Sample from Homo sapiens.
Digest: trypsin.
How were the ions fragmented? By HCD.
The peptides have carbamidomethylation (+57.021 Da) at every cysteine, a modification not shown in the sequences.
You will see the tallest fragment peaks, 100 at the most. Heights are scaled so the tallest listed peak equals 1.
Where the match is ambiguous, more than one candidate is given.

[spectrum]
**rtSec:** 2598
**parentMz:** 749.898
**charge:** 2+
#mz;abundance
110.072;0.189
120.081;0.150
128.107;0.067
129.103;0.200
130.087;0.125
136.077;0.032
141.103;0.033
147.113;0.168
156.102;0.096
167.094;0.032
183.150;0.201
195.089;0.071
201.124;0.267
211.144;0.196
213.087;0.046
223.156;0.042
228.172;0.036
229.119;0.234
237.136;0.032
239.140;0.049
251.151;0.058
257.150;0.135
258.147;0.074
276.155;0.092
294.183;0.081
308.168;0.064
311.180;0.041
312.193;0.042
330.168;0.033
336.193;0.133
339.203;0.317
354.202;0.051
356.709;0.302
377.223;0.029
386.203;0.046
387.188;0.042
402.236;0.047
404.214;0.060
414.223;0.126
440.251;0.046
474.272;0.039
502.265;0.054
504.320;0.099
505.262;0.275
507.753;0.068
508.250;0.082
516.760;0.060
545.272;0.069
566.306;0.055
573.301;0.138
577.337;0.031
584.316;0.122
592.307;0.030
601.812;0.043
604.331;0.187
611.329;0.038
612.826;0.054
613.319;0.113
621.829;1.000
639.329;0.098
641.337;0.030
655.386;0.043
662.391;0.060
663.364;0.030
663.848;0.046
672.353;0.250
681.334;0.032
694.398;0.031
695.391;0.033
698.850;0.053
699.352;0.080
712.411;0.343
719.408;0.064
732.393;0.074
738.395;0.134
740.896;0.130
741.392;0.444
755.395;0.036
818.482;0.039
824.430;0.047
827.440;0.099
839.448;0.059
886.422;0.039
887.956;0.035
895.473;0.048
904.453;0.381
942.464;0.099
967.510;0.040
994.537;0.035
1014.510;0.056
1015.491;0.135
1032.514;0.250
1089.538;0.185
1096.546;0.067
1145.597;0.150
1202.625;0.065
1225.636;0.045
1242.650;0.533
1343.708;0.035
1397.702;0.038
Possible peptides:
1. (+42.01)-LTPLQYHVTQEK | 99%
PTMs: acetylation on the N-terminus
Explained intensity: 67%
Cleavages seen: 11 of 11
Protein match: Methionine-R-sulfoxide reductase B3 (MSRB3, Q8IXL7)
Position in protein: 54-65
Neutral mass: 1497.781 Da
Order not shown by the fragments: none
Labelled peaks: {"110.072": "immonium H", "128.107": "a1", "129.103": "y1-H2O", "130.087": "y1-NH3", "136.077": "immonium Y", "147.113": "y1", "156.102": "b1", "183.150": "int PL-CO", "201.124": "int VT", "211.144": "int PL", "237.136": "int HV", "239.140": "b2-H2O", "257.150": "b2", "258.147": "y2-H2O", "276.155": "y2", "294.183": "int TPL-H2O", "312.193": "int TPL", "336.193": "b3-H2O", "339.203": "int PLQ", "354.202": "b3", "386.203": "y3-H2O", "387.188": "y3-NH3", "404.214": "y3", "440.251": "int TPLQ", "502.265": "int PLQY", "505.262": "y4", "507.753": "y8-H2O²⁺", "508.250": "y8-NH3²⁺", "516.760": "y8²⁺", "573.301": "y9²⁺", "577.337": "b5-H2O", "604.331": "y5", "612.826": "y10-H2O²⁺", "613.319": "y10-NH3²⁺", "621.829": "y10²⁺", "639.329": "int PLQYH", "672.353": "y11²⁺", "738.395": "int PLQYHV", "740.896": "prec-H2O²⁺", "741.392": "y6", "895.473": "b7", "904.453": "y7", "994.537": "b8", "1014.510": "y8-H2O", "1015.491": "y8-NH3", "1032.514": "y8", "1145.597": "y9", "1242.650": "y10", "1343.708": "y11"}